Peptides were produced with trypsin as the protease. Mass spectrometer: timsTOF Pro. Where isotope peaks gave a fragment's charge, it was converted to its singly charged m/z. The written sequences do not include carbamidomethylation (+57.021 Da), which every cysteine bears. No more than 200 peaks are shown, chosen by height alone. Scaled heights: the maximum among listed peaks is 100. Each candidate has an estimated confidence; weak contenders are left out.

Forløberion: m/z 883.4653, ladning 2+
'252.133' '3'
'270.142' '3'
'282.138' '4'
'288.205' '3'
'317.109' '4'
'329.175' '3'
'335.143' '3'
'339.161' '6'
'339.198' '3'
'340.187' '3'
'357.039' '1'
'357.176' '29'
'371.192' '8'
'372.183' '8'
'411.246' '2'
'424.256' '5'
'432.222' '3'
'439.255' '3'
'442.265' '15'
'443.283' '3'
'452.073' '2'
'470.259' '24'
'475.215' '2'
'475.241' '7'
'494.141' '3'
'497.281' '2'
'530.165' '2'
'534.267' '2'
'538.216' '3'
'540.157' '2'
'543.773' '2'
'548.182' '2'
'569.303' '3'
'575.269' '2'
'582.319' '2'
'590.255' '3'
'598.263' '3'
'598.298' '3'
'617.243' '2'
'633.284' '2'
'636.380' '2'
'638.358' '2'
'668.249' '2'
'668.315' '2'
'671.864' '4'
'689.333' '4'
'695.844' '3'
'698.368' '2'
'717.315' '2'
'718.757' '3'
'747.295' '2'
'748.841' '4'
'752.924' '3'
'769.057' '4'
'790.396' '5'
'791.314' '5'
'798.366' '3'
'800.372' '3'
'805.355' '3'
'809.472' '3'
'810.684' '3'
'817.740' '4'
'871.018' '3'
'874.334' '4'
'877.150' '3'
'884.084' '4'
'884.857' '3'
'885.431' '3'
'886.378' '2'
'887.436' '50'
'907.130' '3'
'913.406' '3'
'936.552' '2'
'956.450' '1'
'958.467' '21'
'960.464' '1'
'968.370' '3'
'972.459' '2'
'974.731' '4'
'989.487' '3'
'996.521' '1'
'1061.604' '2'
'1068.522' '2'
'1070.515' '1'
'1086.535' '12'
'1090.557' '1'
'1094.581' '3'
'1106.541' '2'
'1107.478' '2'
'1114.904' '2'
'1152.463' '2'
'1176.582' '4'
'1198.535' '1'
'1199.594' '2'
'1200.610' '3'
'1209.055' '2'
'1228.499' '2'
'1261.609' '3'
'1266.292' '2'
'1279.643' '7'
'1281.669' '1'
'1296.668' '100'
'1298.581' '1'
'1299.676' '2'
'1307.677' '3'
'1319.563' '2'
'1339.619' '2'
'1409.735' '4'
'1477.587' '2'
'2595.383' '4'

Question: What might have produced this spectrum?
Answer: EVAGIPLQAPTVDNWR
Estimated probability: 99%

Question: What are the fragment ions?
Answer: {"252.133": "internal APT-H2O", "270.142": "internal APT", "339.161": "b4-H2O+", "357.176": "b4+", "442.265": "a5+", "470.259": "b5+", "475.241": "y3+", "543.773": "y9++", "689.333": "y5+", "790.396": "y6+", "887.436": "y7+", "958.467": "y8+", "1068.522": "y9-H2O+", "1086.535": "y9+", "1199.594": "y10+", "1279.643": "y11-NH3+", "1296.668": "y11+", "1409.735": "y12+"}

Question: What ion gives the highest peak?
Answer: Peak m/z 1296.668 -> y11+: the last 11 residues (PLQAPTVDNWR), charge 1+.

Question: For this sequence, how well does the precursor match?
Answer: That is an error of +0.1 ppm, since the calculated m/z is 883.4652.